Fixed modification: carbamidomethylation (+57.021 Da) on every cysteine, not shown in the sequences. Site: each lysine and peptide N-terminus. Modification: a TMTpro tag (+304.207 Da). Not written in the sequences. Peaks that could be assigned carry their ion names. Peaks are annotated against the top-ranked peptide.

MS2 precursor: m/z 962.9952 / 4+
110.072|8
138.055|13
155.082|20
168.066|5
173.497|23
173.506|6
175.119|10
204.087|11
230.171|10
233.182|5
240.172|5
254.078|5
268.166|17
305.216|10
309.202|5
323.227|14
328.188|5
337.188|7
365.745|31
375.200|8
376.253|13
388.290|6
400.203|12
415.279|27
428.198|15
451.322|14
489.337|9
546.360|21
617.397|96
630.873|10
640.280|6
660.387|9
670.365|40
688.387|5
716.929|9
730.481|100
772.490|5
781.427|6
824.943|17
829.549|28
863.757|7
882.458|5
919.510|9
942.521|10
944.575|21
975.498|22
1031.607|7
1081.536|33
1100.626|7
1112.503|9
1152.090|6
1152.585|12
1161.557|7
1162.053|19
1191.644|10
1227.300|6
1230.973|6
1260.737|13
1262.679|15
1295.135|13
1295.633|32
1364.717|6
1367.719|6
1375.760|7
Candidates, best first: no confident match

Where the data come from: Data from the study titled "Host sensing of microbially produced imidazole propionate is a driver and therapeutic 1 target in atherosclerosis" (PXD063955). Species: Mus musculus. The proteins underwent trypsin digestion. Fragmentation was carried out by HCD, with Orbitrap Fusion as the instrument.